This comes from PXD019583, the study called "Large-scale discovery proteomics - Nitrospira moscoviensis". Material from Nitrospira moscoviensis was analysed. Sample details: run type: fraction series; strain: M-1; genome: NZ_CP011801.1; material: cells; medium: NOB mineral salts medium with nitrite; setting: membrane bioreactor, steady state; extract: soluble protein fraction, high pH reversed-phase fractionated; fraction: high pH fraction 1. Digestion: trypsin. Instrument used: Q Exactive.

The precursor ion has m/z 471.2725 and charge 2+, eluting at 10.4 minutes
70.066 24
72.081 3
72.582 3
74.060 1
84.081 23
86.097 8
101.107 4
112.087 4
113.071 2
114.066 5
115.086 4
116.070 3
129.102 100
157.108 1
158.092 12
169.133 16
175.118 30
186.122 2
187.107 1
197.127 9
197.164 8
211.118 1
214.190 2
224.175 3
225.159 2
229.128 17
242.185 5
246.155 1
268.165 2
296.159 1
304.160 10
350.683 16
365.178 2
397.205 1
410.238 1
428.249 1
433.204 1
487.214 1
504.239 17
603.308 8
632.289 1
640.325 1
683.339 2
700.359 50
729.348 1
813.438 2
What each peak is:
175.118  y1
304.160  y2
433.204  y3
504.239  y4
603.308  y5
700.359  y6
350.683  y6++
813.438  y7
242.185  b2
157.108  y1-H2O
158.092  y1-NH3
487.214  y4-NH3
683.339  y6-NH3
224.175  b2-H2O
225.159  b2-NH3
101.107  a1
214.190  a2
169.133  internal PV-CO
197.127  internal PV
268.165  internal PVA
397.205  internal PVAE
70.066  immonium P
72.081  immonium V
84.081  immonium K-NH3
86.097  immonium L/I
112.087  immonium R-NH3
Putative peptide: KIPVAEER
How sure: firm, 99%
Not ruled out: n/a
Mods: none
Formula: C41H72N12O13
Bond coverage: 7 of 7
Organism: Nitrospira moscoviensis
Neutral mass: 940.530 Da
Order taken from the database: none